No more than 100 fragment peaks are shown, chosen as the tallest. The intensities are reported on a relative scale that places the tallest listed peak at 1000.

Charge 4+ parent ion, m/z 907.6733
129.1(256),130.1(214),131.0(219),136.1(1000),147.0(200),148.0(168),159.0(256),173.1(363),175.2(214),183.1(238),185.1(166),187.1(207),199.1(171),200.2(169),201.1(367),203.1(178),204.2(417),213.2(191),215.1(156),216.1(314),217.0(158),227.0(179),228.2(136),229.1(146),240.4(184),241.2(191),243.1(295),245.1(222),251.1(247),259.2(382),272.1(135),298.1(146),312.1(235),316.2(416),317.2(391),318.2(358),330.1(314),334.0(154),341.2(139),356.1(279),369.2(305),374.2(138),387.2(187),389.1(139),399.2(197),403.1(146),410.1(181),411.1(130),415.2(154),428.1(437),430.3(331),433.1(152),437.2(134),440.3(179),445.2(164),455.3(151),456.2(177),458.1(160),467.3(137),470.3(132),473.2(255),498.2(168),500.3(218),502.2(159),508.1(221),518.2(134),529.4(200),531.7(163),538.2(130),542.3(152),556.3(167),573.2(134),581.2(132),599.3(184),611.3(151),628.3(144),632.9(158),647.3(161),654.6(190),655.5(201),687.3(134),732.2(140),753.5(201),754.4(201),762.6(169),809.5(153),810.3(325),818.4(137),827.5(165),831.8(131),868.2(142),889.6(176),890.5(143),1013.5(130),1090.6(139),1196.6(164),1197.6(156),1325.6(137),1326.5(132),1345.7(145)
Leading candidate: SASQVSLDTLSLDSMVLEEQAESDGS(+79.97)DSHVLLGK (65%) / SASQVSLDTLSLDSMVLEEQAES(+79.97)DGSDSHVLLGK (30%)
Positional isomers that this scan does not fully resolve.
Source protein: Bridge-like lipid transfer protein family member 3B (Bltp3b, A2RSJ4)
Location: 1106-1139
Observed mass: 3626.664 Da
Assigned peaks for the leading candidate: y2 204.2 | y3 317.2 | y4 430.3 | b4-H2O 356.1 | y1-H2O 129.1 | b5 473.2 | y2-NH3 187.1 | y7 753.5 | y1 147.0 | y5 529.4 | b5-NH3 456.2 | a5 or b9²⁺ 445.2 | y12-H3PO4 1196.6 | y12-H3PO4 iso1 1197.6 | b6-H2O 542.3 | b5-H2O 455.3 | b4 374.2 | y13-H3PO4 1325.6 | y9²⁺ 518.2 | y13-H3PO4 iso1 1326.5

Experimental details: Material from Mus musculus was analysed. Data acquired on Orbitrap Fusion Lumos. Fragment m/z values are accurate only to about 0.5.